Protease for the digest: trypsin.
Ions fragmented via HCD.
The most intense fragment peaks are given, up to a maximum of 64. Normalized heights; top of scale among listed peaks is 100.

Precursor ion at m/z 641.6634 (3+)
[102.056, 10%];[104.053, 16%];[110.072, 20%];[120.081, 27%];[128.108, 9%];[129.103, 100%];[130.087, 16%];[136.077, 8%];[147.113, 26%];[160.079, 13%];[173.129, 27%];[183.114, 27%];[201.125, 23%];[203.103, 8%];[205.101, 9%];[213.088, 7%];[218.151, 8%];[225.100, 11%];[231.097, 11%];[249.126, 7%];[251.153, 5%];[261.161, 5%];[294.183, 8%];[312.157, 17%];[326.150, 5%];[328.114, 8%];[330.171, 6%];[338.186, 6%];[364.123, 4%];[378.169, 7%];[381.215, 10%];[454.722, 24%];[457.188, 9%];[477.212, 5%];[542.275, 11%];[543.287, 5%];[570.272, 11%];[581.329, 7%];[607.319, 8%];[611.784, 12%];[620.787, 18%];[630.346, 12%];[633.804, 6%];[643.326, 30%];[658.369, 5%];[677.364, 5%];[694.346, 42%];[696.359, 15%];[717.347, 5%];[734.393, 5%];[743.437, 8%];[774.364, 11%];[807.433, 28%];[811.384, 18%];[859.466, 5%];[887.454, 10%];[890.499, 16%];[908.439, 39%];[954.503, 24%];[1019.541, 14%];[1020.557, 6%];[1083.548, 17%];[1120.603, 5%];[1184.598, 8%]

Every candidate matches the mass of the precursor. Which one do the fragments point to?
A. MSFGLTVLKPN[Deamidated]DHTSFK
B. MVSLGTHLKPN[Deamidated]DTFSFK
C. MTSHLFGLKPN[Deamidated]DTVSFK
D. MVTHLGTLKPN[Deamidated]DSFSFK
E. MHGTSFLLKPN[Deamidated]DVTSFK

MTSHLFGLKPN[Deamidated]DTVSFK, candidate C. Counting the matched b and y ions gives 3 for A, 3 for B, 14 for C, 3 for D and 10 for E.

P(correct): 99%
Identified fragments: 104.053 = immonium M, 110.072 = immonium H, 120.081 = immonium F, 129.103 = y1-H2O, 130.087 = y1-NH3, 147.113 = y1, 205.101 = a2, 294.183 = y2, 328.114 = int PN[Deamidated]D, 338.186 = int SHL, 381.215 = y3, 454.722 = y8(2+), 457.188 = b4, 542.275 = a5, 570.272 = b5, 581.329 = y5, 677.364 = y12(2+), 696.359 = y6, 717.347 = b6, 774.364 = b7, 811.384 = y7, 887.454 = b8, 908.439 = y8